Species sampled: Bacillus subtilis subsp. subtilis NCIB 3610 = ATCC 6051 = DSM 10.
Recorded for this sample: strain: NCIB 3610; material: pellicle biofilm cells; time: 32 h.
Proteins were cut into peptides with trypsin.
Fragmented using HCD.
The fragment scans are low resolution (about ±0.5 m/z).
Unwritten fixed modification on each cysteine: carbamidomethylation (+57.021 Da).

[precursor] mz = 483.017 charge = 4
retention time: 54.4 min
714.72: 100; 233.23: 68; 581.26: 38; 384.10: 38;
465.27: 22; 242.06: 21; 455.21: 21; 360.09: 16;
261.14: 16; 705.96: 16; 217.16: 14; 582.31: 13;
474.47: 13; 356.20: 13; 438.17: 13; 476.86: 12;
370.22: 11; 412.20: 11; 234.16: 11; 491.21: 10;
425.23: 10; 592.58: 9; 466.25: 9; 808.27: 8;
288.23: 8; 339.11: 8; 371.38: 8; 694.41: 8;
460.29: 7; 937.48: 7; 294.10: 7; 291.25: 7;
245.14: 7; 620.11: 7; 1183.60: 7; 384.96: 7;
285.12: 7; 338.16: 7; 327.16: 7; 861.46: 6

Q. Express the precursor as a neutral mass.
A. 1928.039 Da, found by subtracting 1.00728 from the m/z and multiplying the difference by 4.

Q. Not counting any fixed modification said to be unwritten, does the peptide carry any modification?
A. None to report.

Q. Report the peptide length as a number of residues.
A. The peptide has 16 residues.

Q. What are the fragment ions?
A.
  288.23 y2 +IR
  425.23 y3 +H
  581.26 y5 +VG
  694.41 y6 +L
  808.27 y7 +N
  937.48 y8 +E
  1183.60 y10 +DM
  592.58 y10 2+
  714.72 y12 2+ +PF
  476.86 y12 3+
  261.14 b2 +FI
  861.46 b7
  465.27 y4-NH3
  460.29 y8-H2O 2+
  356.20 b3-H2O
  233.23 a2
  466.25 y4-NH3 13C
  582.31 y5 13C

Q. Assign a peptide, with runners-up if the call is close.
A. FILKPFDMENLVGHIR (prob. 99%)

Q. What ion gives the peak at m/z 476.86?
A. m/z 476.86 is assigned as y12 3+, that is, the last 12 residues (PFDMENLVGHIR), charge 3+.

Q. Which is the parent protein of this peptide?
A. Stage 0 sporulation protein A (spo0A, P06534), residues 105 to 120.

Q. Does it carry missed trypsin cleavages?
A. It has none.

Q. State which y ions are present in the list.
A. y2, y3, y5, y6, y7, y8, y10 and y12.